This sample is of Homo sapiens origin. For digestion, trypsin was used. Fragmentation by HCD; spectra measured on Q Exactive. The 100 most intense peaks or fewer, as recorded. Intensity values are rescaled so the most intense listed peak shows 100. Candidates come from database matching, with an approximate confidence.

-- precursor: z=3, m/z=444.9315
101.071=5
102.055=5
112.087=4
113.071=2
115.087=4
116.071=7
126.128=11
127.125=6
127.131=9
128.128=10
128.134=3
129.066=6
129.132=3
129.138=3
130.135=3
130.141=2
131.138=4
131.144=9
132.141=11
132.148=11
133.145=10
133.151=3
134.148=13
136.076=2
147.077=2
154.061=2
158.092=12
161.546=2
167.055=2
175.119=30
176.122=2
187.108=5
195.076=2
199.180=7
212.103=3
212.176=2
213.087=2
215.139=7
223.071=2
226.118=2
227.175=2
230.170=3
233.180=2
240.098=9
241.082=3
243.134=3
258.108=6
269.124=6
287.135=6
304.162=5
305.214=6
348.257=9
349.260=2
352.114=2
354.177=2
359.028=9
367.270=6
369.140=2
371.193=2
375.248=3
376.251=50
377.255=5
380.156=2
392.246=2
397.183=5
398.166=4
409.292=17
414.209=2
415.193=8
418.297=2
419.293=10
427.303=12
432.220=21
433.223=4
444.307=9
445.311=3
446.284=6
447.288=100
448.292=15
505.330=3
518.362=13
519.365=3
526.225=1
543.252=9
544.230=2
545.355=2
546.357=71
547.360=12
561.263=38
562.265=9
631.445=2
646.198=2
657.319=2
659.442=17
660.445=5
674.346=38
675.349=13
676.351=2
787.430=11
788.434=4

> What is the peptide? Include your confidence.
[TMTpro]-AAVLLEQER, high

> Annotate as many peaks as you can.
{"101.071": "imm. Q", "102.055": "imm. E", "112.087": "imm. R-NH3", "126.128": "reporter", "127.125": "reporter", "127.131": "reporter", "128.128": "reporter", "128.134": "reporter", "129.132": "reporter", "129.138": "reporter", "130.135": "reporter", "130.141": "reporter", "131.138": "reporter", "131.144": "reporter", "132.141": "reporter", "132.148": "reporter", "133.145": "reporter", "133.151": "reporter", "134.148": "reporter", "158.092": "y1-NH3", "175.119": "y1", "176.122": "y1+i", "199.180": "int(LL-CO)", "215.139": "int(LE-CO)", "227.175": "int(LL)", "240.098": "int(EQ-H2O)", "243.134": "int(LE)", "258.108": "int(EQ)", "287.135": "y2-NH3", "304.162": "y2", "305.214": "cleaved tag", "348.257": "a1", "349.260": "a1+i", "371.193": "int(LEQ)", "376.251": "b1", "377.255": "b1+i", "414.209": "y3-H2O", "415.193": "y3-NH3", "419.293": "a2", "432.220": "y3", "433.223": "y3+i", "447.288": "b2", "448.292": "b2+i", "518.362": "a3", "519.365": "a3+i", "543.252": "y4-H2O", "546.357": "b3", "547.360": "b3+i", "561.263": "y4", "562.265": "y4+i", "631.445": "a4", "657.319": "y5-NH3", "659.442": "b4", "660.445": "b4+i", "674.346": "y5", "675.349": "y5+i", "676.351": "y5+2i", "787.430": "y6", "788.434": "y6+i"}

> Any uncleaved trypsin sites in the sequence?
No.